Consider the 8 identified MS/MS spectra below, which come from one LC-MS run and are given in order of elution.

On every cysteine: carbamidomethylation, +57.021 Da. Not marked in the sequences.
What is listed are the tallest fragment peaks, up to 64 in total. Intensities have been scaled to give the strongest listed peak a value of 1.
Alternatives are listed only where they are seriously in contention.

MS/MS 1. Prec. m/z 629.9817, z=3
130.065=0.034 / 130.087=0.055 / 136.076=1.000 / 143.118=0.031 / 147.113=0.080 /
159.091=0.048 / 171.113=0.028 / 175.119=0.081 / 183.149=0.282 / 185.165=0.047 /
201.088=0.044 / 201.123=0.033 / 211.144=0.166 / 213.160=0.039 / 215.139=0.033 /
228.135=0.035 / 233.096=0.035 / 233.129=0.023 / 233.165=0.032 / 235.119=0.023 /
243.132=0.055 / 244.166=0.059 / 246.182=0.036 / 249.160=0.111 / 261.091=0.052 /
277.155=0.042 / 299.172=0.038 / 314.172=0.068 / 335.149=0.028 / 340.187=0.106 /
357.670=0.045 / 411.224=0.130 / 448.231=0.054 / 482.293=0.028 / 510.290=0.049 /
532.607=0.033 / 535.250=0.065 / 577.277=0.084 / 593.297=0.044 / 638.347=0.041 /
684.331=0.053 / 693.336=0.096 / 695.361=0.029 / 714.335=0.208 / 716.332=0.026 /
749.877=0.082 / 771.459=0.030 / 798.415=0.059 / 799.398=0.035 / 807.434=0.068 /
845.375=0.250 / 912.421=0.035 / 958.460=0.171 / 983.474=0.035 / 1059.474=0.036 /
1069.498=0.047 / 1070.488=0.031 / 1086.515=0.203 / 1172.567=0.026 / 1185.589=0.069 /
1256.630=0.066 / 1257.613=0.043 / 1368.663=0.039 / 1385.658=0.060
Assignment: GAYPLEAVQIMHEICR via the M+1 peak (near certain)
Modified residues: only the fixed ones; Elemental formula: C82H131N23O24S2; Protein's organism: Trichuris suis
Peaks accounted for: 136.076 -> Y immonium, 183.149 -> internal PL-CO, 845.375 -> y6, 714.335 -> y5, 1086.515 -> y8, 958.460 -> y7, 211.144 -> internal PL, 411.224 -> internal PLEA, 340.187 -> internal PLE, 693.336 -> y11^2, 577.277 -> y4, 749.877 -> y12^2, 175.119 -> y1, 1185.589 -> y9, 314.172 -> internal LEA, 1256.630 -> y10, 535.250 -> y8-NH3^2, 1385.658 -> y11, 798.415 -> y13^2, 243.132 -> internal LE, 448.231 -> y3, 684.331 -> b7-H2O, 510.290 -> internal PLEAV, 1069.498 -> y8-NH3, 357.670 -> y5^2, 201.088 -> internal EA, 593.297 -> y9^2, 638.347 -> internal PLEAVQ, 299.172 -> internal AVQ, 228.135 -> internal VQ, 215.139 -> internal LE-CO, 532.607 -> y13^3, 143.118 -> internal AV-CO, 171.113 -> internal AV, 335.149 -> y2

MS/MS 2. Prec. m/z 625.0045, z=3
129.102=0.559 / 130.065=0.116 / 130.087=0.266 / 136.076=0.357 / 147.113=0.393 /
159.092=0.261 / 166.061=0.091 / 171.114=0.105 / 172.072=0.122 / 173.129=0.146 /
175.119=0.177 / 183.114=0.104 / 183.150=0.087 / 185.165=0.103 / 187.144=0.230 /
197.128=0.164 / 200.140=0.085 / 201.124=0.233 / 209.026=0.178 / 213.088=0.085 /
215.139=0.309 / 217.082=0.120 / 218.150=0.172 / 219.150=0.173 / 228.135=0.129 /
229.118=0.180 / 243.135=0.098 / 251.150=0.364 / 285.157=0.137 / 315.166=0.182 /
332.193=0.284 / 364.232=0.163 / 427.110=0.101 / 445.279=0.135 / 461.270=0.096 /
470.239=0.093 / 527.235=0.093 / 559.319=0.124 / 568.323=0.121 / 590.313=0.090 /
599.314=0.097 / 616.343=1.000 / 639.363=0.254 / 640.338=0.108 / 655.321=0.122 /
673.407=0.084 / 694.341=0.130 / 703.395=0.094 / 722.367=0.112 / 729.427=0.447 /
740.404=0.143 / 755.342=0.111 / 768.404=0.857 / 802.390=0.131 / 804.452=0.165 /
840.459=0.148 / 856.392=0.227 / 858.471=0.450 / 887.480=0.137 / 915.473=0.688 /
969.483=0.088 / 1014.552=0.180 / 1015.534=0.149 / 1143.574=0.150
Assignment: IHLGFAEFVELGNLNAK via the M+1 peak (near certain)
Modified residues: none; Elemental formula: C87H134N22O24
Peaks accounted for: 616.343 -> y6, 768.404 -> b7, 915.473 -> b8, 129.102 -> y1-H2O, 858.471 -> y8, 729.427 -> y7, 147.113 -> y1, 251.150 -> b2, 215.139 -> internal EL-CO, 332.193 -> y3, 130.087 -> y1-NH3, 639.363 -> b6, 201.124 -> y2-NH3, 315.166 -> y3-NH3, 1014.552 -> b9, 229.118 -> internal VE, 218.150 -> y2, 364.232 -> b3, 1143.574 -> b10, 840.459 -> y8-H2O, 285.157 -> internal LGN, 887.480 -> a8, 445.279 -> y4, 228.135 -> internal NL, 559.319 -> y5, 172.072 -> internal GN, 568.323 -> b5, 171.114 -> internal LG, 243.135 -> internal EL, 599.314 -> y6-NH3, 200.140 -> y2-H2O

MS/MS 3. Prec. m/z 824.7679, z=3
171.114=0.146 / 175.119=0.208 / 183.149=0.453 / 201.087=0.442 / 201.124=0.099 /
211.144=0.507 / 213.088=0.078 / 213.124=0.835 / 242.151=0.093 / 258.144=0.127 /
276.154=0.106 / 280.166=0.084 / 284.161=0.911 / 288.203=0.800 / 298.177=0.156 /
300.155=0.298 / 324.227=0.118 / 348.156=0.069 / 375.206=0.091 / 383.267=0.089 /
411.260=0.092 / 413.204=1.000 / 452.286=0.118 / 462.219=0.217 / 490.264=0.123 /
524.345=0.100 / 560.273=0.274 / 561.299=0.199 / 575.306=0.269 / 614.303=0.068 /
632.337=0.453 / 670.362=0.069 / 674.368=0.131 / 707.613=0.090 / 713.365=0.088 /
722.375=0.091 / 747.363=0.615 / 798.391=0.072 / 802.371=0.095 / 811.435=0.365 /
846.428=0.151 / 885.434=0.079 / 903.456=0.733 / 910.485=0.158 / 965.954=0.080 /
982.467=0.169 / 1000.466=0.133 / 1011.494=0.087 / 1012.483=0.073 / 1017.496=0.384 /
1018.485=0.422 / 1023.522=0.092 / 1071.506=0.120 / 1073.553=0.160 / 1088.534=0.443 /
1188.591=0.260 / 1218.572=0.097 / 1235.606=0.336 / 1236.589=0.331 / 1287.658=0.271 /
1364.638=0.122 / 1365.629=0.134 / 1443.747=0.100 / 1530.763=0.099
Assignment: LSPLIQMSASGVVDYVHVIGEEK via the M+1 peak (near certain)
Modified residues: none; Elemental formula: C110H179N27O35S; Protein's organism: Trichuris suis
Peaks accounted for: 811.435 -> y7, 1287.658 -> y11, 575.306 -> y5, 1188.591 -> y10, 462.219 -> y4, 1073.553 -> y9, 910.485 -> y8, 298.177 -> b3, 674.368 -> y6, 258.144 -> y2-H2O, 276.154 -> y2, 1443.747 -> y13, 524.345 -> b5, 1530.763 -> y14, 201.124 -> b2, 411.260 -> b4, 722.375 -> y13^2, 383.267 -> a4, 713.365 -> y13-H2O^2, 280.166 -> b3-H2O, 965.954 -> y18-NH3^2

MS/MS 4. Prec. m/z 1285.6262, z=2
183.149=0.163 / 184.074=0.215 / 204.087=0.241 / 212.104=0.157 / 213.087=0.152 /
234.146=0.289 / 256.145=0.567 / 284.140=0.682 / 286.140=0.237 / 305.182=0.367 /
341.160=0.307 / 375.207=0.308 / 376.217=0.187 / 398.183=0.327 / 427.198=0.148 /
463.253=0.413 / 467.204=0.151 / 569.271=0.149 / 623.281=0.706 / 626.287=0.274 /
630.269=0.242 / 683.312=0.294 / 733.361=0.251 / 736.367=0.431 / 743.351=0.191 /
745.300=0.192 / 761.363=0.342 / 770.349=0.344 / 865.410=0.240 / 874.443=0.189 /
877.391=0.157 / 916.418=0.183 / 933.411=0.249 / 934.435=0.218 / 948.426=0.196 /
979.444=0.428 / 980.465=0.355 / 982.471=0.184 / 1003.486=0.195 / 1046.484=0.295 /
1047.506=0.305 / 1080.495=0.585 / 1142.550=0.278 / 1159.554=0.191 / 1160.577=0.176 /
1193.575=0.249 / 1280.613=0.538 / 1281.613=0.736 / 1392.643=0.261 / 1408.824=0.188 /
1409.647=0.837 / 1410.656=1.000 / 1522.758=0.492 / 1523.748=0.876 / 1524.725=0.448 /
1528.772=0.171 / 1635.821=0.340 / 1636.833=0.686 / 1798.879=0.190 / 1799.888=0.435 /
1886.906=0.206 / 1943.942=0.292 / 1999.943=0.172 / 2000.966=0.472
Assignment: VADPWGGSYLIESLTNELCSAASK via the M+2 peak (near certain)
Modified residues: only the fixed ones; Elemental formula: C112H174N28O39S
Peaks accounted for: 1410.656 -> y13 isotope, 1409.647 -> y13, 1281.613 -> y12 isotope, 623.281 -> y6, 1636.833 -> y15 isotope, 284.140 -> internal PW, 1080.495 -> y10, 256.145 -> internal PW-CO, 1280.613 -> y12, 1522.758 -> y14, 1799.888 -> y16 isotope, 736.367 -> y7, 979.444 -> y9, 463.253 -> y5, 305.182 -> y3, 770.349 -> b8, 1635.821 -> y15, 398.183 -> internal PWGG, 341.160 -> internal PWG, 1046.484 -> b10, 683.312 -> b7, 234.146 -> y2, 626.287 -> b6, 1392.643 -> y13-NH3, 1193.575 -> y11, 933.411 -> b9, 865.410 -> y8, 286.140 -> b3, 1798.879 -> y16, 376.217 -> y4, 1999.943 -> y19, 213.087 -> internal DP, 569.271 -> b5

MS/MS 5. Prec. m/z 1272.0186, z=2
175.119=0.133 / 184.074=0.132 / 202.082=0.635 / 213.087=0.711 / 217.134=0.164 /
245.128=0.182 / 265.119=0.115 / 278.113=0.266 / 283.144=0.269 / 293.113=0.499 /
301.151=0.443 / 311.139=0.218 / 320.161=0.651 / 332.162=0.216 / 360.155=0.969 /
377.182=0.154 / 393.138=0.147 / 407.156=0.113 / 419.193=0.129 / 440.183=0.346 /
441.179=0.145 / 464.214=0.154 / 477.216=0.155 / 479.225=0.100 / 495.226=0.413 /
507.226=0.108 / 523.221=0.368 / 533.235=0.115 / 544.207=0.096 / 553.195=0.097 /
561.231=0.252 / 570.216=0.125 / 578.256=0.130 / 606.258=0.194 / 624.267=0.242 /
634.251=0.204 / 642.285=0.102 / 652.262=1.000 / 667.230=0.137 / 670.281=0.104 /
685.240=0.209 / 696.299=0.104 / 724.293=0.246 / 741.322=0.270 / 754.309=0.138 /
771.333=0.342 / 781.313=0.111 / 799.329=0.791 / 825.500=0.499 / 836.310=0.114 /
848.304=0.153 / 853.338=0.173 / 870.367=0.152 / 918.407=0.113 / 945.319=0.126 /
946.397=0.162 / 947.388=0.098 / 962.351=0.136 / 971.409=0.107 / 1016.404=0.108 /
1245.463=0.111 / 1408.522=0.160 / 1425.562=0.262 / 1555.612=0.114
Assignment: SNVYNYEYDNYFPDFYEFPG (very likely)
Modified residues: none; Elemental formula: C122H147N23O38; Mass error: -2.0 ppm
Peaks accounted for: 652.262 -> internal PDFYE, 360.155 -> internal FPD, 799.329 -> internal PDFYEF, 320.161 -> y3, 202.082 -> b2, 301.151 -> b3, 523.221 -> internal YFPD, 440.183 -> internal FYE, 741.322 -> b6, 283.144 -> b3-H2O, 1425.562 -> b11, 561.231 -> b5-NH3, 724.293 -> b6-NH3, 853.338 -> b7-NH3, 1408.522 -> b11-NH3, 464.214 -> b4, 377.182 -> internal NVY, 870.367 -> b7, 393.138 -> internal YDN, 441.179 -> internal YNY, 184.074 -> b2-H2O, 578.256 -> b5, 570.216 -> internal YNYE, 1555.612 -> b12-NH3, 407.156 -> internal NYE, 1245.463 -> b10-NH3, 507.226 -> internal FPDF, 1016.404 -> b8-NH3, 971.409 -> y8

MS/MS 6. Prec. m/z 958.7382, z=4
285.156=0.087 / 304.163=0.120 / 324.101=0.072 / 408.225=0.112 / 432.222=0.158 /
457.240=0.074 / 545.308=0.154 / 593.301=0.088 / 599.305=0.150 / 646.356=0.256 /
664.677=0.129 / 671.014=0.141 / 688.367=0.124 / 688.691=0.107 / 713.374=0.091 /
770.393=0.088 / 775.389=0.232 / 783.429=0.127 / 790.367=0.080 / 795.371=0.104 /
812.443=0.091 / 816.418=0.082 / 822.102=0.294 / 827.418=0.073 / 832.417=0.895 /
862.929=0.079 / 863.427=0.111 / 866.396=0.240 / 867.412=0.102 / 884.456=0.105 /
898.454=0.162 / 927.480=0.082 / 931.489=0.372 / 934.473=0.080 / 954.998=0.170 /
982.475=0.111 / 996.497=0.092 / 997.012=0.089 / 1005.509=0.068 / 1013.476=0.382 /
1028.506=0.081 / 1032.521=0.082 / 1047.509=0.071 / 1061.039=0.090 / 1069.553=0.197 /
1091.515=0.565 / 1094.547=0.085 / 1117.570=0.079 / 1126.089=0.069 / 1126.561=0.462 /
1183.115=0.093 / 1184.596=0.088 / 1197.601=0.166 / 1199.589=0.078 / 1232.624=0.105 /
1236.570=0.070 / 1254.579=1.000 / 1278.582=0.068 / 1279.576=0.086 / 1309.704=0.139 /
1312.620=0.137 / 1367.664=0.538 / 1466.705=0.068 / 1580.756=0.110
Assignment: HVLNESDAFIADKVNAALTAGLNVIYCVGETLQER via the M+1 peak (very likely)
Modified residues: only the fixed ones; Elemental formula: C167H268N46O55S
Peaks accounted for: 1254.579 -> y10, 832.417 -> y7, 1091.515 -> y9, 1367.664 -> y11, 1126.561 -> b10, 1013.476 -> b9, 931.489 -> y8, 822.102 -> b24^3, 646.356 -> y5, 866.396 -> b8, 775.389 -> y6, 1069.553 -> b21^2, 954.998 -> b18^2, 1197.601 -> b11, 898.454 -> b17^2, 432.222 -> y3, 545.308 -> y4, 599.305 -> b11^2, 1312.620 -> b12, 304.163 -> y2, 863.427 -> b16^2 isotope, 1580.756 -> y13, 1232.624 -> b24^2, 795.371 -> b7, 1183.115 -> b23^2, 996.497 -> b19-H2O^2, 713.374 -> b21^3, 1061.039 -> b21-NH3^2, 997.012 -> b19-NH3^2, 593.301 -> b5, 770.393 -> b14^2, 285.156 -> internal VNA, 1032.521 -> b20-NH3^2, 862.929 -> b16^2, 1117.570 -> b22-NH3^2, 457.240 -> y8-H2O^2, 827.418 -> b15^2, 324.101 -> internal YC, 1236.570 -> y10-H2O, 1126.089 -> b22^2, 1466.705 -> y12, 1005.509 -> b19^2

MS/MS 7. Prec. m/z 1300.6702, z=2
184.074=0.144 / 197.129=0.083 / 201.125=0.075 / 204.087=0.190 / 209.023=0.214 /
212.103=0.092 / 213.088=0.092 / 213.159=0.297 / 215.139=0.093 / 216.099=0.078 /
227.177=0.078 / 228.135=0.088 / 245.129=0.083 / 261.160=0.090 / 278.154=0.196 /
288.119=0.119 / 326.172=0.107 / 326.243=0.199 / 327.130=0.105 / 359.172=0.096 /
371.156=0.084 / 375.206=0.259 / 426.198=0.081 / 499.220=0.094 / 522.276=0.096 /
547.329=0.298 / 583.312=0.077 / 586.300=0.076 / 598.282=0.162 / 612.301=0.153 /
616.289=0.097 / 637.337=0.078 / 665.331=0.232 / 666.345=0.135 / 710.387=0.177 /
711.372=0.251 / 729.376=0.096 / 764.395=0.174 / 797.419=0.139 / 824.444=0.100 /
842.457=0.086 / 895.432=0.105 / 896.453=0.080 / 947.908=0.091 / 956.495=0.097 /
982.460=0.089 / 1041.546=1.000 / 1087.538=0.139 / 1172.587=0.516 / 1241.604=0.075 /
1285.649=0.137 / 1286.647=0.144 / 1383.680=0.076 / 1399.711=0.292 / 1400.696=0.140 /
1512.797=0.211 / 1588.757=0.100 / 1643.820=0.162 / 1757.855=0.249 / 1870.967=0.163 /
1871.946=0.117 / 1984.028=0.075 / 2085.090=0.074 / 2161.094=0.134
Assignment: VGASEATLLNMLNIMPFSYGLVMK via the M+1 peak (near certain)
Modified residues: none; Elemental formula: C117H191N27O33S3; Protein's organism: Trichuris suis
Peaks accounted for: 1041.546 -> y9, 1172.587 -> y10, 547.329 -> y5, 213.159 -> internal LV, 1399.711 -> y12, 711.372 -> b8-H2O, 1757.855 -> y15, 665.331 -> internal PFSYGL, 1512.797 -> y13, 278.154 -> y2, 710.387 -> y6, 1870.967 -> y16, 598.282 -> b7-H2O, 1643.820 -> y14, 1286.647 -> y11 isotope, 797.419 -> y7, 1087.538 -> b11, 1285.649 -> y11, 288.119 -> internal ASE, 1871.946 -> b18-H2O, 824.444 -> b9-H2O, 616.289 -> b7, 956.495 -> b10, 359.172 -> internal LNM, 729.376 -> b8, 215.139 -> internal TL, 228.135 -> b3, 842.457 -> b9, 245.129 -> internal ML, 197.129 -> internal TL-H2O, 426.198 -> b5-H2O, 227.177 -> internal LL, 216.099 -> internal GAS, 1984.028 -> y17, 2085.090 -> y18

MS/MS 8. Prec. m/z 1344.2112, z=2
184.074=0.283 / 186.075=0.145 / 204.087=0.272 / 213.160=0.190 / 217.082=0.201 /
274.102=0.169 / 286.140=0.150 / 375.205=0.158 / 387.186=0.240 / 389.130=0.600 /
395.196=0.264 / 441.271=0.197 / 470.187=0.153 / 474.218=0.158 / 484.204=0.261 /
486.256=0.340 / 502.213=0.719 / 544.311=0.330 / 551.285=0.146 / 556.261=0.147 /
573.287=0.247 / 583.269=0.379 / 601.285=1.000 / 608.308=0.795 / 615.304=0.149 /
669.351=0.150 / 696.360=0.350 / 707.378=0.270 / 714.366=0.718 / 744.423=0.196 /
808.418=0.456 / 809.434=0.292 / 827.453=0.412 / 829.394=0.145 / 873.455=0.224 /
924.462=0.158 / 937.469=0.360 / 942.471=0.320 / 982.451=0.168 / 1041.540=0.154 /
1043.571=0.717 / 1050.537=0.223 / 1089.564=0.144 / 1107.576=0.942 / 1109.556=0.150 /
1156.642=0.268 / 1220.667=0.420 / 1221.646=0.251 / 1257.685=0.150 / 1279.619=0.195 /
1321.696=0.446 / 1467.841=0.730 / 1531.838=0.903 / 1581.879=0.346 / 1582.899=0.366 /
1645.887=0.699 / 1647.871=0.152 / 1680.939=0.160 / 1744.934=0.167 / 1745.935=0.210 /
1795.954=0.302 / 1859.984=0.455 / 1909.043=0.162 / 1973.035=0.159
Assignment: DTGDLVLLDVNPLTLGIETVGGVM[Oxidation]TK via the M+1 peak (near certain)
Modified residues: oxidation on M24; Elemental formula: C117H200N28O41S
Peaks accounted for: 601.285 -> b6, 1107.576 -> y11, 1531.838 -> y15, 608.308 -> y6, 1467.841 -> y15-CH4SO, 502.213 -> b5, 714.366 -> b7, 1043.571 -> y20^2, 1645.887 -> y16, 389.130 -> b4, 808.418 -> y8, 1859.984 -> y18, 1321.696 -> y13, 1220.667 -> y12, 827.453 -> b8, 583.269 -> b6-H2O, 937.469 -> y9, 696.360 -> b7-H2O, 1581.879 -> y16-CH4SO, 544.311 -> y6-CH4SO, 942.471 -> b9, 809.434 -> b8-H2O, 707.378 -> y7, 395.196 -> y3, 484.204 -> b5-H2O, 573.287 -> a6, 387.186 -> internal TGDL, 1050.537 -> y10, 1745.935 -> y17 isotope, 217.082 -> b2, 441.271 -> internal DLVL, 744.423 -> y8-CH4SO, 213.160 -> internal LV, 274.102 -> b3, 1744.934 -> y17, 1973.035 -> y19, 474.218 -> a5, 924.462 -> b9-H2O, 1041.540 -> b10, 286.140 -> internal GDL, 551.285 -> y5, 1089.564 -> y11-H2O

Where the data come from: Sample from Trichuris suis. Enzymatic digestion was performed using trypsin. These spectra were measured on Q Exactive.